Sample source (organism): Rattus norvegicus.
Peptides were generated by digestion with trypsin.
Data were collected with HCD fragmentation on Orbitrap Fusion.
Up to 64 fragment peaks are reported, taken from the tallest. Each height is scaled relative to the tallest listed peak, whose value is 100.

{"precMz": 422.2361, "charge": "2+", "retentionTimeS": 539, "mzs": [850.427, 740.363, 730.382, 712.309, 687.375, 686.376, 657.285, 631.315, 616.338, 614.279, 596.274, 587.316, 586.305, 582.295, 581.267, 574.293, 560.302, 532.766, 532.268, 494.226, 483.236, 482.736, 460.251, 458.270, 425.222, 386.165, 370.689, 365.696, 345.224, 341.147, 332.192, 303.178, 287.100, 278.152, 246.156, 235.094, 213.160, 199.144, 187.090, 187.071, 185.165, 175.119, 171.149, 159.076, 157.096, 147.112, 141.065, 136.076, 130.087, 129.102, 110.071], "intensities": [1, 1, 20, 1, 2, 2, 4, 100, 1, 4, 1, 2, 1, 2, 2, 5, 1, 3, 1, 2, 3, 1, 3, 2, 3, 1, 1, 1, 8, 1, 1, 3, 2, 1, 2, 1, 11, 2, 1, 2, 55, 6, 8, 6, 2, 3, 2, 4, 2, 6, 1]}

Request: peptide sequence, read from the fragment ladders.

The 2+ precursor at m/z 422.2361 corresponds to a neutral mass of 842.458 Da.

y series, reading in from the C-terminus, initial value water plus a proton (19.018):
y1 175.119: +156.101 = R
y2 246.156: +71.037 = A
y3 345.224: +99.068 = V
y4 460.251: +115.027 = D
y5 574.293: +114.042 = N
y6 631.315: +57.022 = G
y7 730.382: +99.067 = V
Remaining mass between the last y ion and MH+: 113.08 = L/I

LVGNDVAR matches; calculated mass 842.461 Da. Caveat: nothing in these steps tells L from I.

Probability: 99%
Interpreted peaks: int(VG-CO) = 129.102, int(VG) = 157.096, y1 = 175.119, a2 = 185.165, b2 = 213.160, y2 = 246.156, int(GND) = 287.100, y3 = 345.224, y7 2+ = 365.696, int(VGND) = 386.165, y4 = 460.251, y5 = 574.293, y6 = 631.315, y7 = 730.382